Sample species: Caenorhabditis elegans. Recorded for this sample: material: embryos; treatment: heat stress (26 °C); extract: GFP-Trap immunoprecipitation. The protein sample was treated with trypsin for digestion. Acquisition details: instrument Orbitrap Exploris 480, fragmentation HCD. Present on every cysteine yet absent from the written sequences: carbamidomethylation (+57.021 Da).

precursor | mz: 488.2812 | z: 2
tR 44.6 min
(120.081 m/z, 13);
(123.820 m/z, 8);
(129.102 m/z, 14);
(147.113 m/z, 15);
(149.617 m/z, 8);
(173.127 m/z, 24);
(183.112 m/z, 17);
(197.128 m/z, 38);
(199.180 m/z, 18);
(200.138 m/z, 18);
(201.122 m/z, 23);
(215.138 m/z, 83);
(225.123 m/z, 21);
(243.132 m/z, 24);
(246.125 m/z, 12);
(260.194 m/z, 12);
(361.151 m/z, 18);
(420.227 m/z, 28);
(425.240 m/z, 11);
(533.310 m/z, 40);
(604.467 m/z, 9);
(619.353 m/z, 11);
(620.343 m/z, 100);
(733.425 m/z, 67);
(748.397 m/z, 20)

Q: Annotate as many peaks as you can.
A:
y1-H2O	129.102
y1	147.113
internal-LS-CO	173.127
internal-LS-H2O	183.112
internal-LS	201.122
a2	215.138
b2-H2O	225.123
b2	243.132
y2	260.194
internal-SIC	361.151
y3	420.227
b4-H2O	425.240
y4	533.310
y5	620.343
y6	733.425

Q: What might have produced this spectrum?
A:
1) ELLSICLK [0.99]

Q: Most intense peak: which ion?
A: m/z: 620.343 | Ion: y5 | Description: the last 5 residues (SICLK), charge 1+